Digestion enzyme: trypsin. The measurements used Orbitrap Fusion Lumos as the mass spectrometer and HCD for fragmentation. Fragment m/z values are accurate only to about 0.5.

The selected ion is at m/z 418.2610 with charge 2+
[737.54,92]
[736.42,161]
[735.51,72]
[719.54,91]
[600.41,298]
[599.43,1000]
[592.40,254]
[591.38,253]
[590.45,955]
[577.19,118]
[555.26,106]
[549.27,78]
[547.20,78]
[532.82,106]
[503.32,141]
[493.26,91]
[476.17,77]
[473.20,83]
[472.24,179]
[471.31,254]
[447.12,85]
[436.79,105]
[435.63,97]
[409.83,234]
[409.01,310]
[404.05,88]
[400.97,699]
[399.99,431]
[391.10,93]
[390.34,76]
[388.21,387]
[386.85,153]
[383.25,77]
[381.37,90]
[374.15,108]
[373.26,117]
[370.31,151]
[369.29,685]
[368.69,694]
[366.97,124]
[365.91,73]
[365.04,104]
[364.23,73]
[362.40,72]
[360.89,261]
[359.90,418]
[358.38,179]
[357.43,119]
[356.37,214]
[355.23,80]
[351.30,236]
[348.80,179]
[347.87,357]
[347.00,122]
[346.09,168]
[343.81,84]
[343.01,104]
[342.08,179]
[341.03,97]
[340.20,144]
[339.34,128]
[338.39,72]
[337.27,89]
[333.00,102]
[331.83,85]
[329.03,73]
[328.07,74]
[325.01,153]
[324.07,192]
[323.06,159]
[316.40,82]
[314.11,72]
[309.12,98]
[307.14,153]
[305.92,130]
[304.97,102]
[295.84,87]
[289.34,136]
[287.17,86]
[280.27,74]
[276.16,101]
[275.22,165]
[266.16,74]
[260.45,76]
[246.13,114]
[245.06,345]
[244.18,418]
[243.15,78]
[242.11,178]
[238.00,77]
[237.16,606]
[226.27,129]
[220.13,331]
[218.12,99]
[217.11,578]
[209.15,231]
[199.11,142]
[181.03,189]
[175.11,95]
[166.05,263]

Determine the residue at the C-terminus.
K = lysine.

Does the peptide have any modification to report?
No modifications to list.

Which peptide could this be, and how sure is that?
VHKLNPK, probability 90%

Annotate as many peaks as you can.
209.15 -> a(2); 237.16 -> b(2); 244.18 -> y(2); 337.27 -> a(3); 340.20 -> y(3)-H2O; 368.69 -> y(6)^2; 409.01 -> parent-H2O^2; 471.31 -> y(4); 592.40 -> b(5); 599.43 -> y(5); 600.41 -> y(5) M+1; 736.42 -> y(6); 737.54 -> y(6) M+1